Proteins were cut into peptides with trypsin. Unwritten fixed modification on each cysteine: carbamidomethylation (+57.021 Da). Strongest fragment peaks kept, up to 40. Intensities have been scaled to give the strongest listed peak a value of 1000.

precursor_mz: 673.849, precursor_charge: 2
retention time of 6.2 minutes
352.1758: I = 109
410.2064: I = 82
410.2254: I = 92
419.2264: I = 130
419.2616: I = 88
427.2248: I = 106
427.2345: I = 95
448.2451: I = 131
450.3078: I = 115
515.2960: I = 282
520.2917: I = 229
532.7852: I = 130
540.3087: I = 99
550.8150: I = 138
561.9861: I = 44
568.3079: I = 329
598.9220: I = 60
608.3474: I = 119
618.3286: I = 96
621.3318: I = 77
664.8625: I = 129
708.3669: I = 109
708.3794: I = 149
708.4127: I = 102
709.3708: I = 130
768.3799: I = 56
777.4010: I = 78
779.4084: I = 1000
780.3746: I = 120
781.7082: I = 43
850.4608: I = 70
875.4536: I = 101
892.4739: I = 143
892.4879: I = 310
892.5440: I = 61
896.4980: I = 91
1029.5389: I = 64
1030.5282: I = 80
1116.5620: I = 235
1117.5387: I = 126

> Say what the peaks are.
| m/z | ion |
|---|---|
| 708.37 | y5 |
| 779.41 | y6 +A |
| 892.49 | y7 +L |
| 1029.54 | y8 +H |
| 1116.56 | y9 +S |
| 768.38 | b7 |
| 875.45 | y7-NH3 |

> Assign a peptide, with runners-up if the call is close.
MVSHLAEEFKR [99%]

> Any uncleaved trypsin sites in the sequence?
1, located after K10.

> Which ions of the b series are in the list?
b7.

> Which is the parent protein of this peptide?
Heat shock-related 70 kDa protein 2 (Hspa2, P17156), residues 240 to 250; number of other genes with the same peptide: 1.